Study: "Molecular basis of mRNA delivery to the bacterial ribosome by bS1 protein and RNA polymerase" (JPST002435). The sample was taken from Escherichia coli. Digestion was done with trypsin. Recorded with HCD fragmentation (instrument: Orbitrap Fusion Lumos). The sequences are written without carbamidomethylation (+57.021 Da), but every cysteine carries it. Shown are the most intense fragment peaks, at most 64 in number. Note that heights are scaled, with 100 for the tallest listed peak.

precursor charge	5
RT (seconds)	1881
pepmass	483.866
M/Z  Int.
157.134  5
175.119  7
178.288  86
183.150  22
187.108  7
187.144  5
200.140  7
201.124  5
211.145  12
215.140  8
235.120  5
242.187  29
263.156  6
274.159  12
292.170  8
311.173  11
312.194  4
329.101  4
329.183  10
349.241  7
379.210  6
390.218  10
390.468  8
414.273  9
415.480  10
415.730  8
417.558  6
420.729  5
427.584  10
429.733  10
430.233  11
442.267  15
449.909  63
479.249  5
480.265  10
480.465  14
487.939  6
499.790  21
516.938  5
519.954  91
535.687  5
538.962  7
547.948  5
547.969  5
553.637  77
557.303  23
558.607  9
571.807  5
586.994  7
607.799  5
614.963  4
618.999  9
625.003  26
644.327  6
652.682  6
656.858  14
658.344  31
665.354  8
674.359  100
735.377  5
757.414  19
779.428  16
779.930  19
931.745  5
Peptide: ITNITDVTPIPHN[Deamidated]GCRPPKKR 0.98
PTMs: deamidation on N13 | Chemical formula: C104H175N33O31S | Calculated mass: 2414.2852 Da | Explained intensity: 64% | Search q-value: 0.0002 | Source protein: Small ribosomal subunit protein uS11 (rpsK, P0A7S1) | Location: 107-127 | Organism: Escherichia coli | Order not fixed by the main ion series: I1-T2, P9-I10, G14-K20
Fragment assignments: 175.119 (y1), 183.150 (internal PI-CO), 187.144 (a2), 201.124 (internal VT), 211.145 (internal PI), 215.140 (b2), 235.120 (internal PH), 311.173 (b3-H2O), 312.194 (internal TPI), 329.183 (b3), 414.273 (a4), 417.558 (y10³⁺), 430.233 (internal TNIT), 442.267 (b4), 449.909 (y11³⁺), 480.265 (precursor-H2O⁵⁺), 480.465 (precursor-NH3⁵⁺), 499.790 (y8²⁺), 519.954 (y13³⁺), 553.637 (y14³⁺), 557.303 (y9²⁺), 625.003 (y16³⁺), 658.344 (b6), 674.359 (y11²⁺), 757.414 (b7), 779.428 (y13²⁺), 779.930 (y13²⁺+i)